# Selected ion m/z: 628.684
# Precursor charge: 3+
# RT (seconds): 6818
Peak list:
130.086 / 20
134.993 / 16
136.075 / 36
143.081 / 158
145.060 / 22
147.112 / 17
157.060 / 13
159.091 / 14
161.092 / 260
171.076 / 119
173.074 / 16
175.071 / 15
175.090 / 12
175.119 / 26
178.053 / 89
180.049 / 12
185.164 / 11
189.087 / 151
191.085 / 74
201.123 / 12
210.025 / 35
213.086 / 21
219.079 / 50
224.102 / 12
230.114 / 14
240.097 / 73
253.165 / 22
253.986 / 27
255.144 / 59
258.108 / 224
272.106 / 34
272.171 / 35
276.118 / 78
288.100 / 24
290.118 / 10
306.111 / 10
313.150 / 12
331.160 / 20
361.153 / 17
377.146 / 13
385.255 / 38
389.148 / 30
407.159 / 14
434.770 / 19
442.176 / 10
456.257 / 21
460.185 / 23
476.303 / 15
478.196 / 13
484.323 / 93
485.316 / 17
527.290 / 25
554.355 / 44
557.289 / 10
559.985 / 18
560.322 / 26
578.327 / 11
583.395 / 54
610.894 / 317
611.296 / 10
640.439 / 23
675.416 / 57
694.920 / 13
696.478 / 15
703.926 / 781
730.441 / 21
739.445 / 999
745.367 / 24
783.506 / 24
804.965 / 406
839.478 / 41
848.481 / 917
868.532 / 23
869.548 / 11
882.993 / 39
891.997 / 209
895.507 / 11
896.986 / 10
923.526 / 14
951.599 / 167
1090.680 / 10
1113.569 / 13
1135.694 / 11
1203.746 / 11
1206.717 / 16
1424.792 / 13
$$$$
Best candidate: TSSMAGELRPASLVVLPR
Confidence: secure, 99%
Modifications: none
Calculated monoisotopic mass: 1883.0299 Da
Bond coverage: 16 of 17
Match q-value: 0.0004
From protein: D-glutamate cyclase, mitochondrial (DGLUCY, Q7Z3D6)
Organism: Homo sapiens
Measured neutral mass: 1883.030 Da
Annotated peaks: [(157.060, "internal-SS-H2O"), (161.092, "a2"), (171.076, "b2-H2O"), (175.071, "internal-SS"), (175.119, "y1"), (189.087, "b2"), (191.085, "internal-SM-CO"), (201.123, "internal-SL"), (219.079, "internal-SM"), (255.144, "y2-NH3"), (258.108, "b3-H2O"), (272.106, "internal-SMA-H2O"), (272.171, "y2"), (276.118, "b3"), (288.100, "internal-SSM-H2O"), (290.118, "internal-SMA"), (306.111, "internal-SSM"), (377.146, "internal-SSMA"), (385.255, "y3"), (389.148, "b4-H2O"), (407.159, "b4"), (456.257, "internal-GELR"), (460.185, "b5-H2O"), (476.303, "y9++"), (478.196, "b5"), (484.323, "y4"), (554.355, "y10++"), (583.395, "y5"), (610.894, "y11++"), (675.416, "y12++"), (694.920, "y13-H2O++"), (696.478, "y6"), (703.926, "y13++"), (730.441, "y14-H2O++"), (739.445, "y14++"), (783.506, "y7"), (804.965, "y15++"), (839.478, "y16-H2O++"), (848.481, "y16++"), (882.993, "y17-H2O++"), (891.997, "y17++"), (951.599, "y9"), (1090.680, "y10-NH3"), (1203.746, "y11-NH3")]

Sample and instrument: Organisms in this study: Homo sapiens and Mus musculus. Digestion enzyme: trypsin. The instrument used was Q Exactive.